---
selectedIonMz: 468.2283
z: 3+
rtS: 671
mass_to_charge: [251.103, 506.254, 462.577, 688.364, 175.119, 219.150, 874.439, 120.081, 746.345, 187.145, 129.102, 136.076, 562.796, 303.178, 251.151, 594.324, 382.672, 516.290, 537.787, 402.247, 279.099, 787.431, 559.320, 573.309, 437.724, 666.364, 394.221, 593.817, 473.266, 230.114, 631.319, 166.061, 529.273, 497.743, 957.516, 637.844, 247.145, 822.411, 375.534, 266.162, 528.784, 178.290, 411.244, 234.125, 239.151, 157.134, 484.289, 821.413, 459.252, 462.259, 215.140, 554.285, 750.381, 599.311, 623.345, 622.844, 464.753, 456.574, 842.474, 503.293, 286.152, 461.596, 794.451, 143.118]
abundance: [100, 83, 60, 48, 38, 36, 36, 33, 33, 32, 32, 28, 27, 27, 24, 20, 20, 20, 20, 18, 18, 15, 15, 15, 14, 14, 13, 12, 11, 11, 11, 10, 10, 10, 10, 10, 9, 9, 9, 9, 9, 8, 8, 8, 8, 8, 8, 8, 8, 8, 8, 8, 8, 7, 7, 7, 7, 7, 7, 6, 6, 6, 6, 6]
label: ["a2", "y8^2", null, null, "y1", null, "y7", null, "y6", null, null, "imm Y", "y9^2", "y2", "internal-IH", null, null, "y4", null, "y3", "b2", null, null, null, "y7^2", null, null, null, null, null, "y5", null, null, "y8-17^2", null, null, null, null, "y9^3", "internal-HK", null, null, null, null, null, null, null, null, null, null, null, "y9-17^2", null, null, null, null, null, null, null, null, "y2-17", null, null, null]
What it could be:
  DYIHKDDNVQR: very high
Elemental formula: C59H91N19O21 | Mass error: -0.4 ppm | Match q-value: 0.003 | Protein match: Piwi-like protein 1 (Piwil1, Q9JMB7) | Peptide ends: one end was not made by the enzyme | Residues whose order the peaks leave open: D1-Y2

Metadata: Organism(s): Mus musculus. Conditions of this sample: material: chromatoid body from testis; genotype: control (Smg6 floxed, Ngn3-Cre negative); extract: DDX4 immunoprecipitation (chromatoid body isolation). Proteins were subjected to digestion with trypsin. Note that the data were acquired on LTQ Orbitrap Elite with HCD fragmentation.